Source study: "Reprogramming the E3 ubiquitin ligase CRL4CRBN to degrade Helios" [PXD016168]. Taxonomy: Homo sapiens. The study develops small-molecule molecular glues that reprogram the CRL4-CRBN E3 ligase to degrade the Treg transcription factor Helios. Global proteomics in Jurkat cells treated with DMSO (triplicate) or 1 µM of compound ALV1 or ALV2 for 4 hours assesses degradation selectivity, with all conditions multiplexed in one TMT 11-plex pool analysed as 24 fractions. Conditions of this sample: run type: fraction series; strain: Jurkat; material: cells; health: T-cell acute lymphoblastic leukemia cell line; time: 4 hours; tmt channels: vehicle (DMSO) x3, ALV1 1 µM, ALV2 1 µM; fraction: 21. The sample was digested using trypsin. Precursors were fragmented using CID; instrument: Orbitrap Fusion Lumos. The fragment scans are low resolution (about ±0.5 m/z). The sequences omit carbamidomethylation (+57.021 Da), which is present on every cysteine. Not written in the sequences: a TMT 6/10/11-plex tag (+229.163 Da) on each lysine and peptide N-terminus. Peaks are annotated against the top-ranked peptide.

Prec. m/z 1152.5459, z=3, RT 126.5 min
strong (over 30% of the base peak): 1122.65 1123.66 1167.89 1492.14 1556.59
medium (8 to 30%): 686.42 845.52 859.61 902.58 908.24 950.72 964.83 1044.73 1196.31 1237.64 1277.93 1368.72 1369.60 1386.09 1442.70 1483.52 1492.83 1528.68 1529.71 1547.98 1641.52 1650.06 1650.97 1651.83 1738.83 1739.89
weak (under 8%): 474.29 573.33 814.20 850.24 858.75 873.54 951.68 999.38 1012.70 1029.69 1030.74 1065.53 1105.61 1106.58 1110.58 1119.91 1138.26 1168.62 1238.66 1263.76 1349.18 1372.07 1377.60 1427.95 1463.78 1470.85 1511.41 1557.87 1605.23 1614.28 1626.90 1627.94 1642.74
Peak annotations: y5 (573.33), y6 (686.42), y8 (902.58), y9 (1065.53), y10 (1122.65), y11 (1237.64), y12 (1368.72), y13 (1528.68), y15 (1738.83), y26²⁺ (1427.95), y29²⁺ (1556.59), b7 (873.54), b8 (1029.69), b13 (1470.85), b14 (1557.87), b15²⁺ (859.61), b16²⁺ (908.24), b17²⁺ (964.83), b18²⁺ (1044.73), b20²⁺ (1167.89), b21²⁺ (1196.31), b22²⁺ (1277.93), b24²⁺ (1386.09), b29²⁺ (1641.52), y10-NH3 (1105.61), a7 (845.52), y28²⁺ or b26²⁺ (1492.14), y10 M+1 (1123.66), y11 M+1 (1238.66), y12 M+1 (1369.60), y13 M+1 (1529.71), y15 M+1 (1739.89)
ID: DEGATGLRPSGTVSCPICMDGYSEIVQNGR
ID confidence: 99%
Precursor error: +1.2 ppm
Matched intensity: 70%
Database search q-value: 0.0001
Source protein: E3 ubiquitin-protein ligase RNF4 (RNF4, P78317)
Location: 118-147
Precursor neutral mass: 3454.616 Da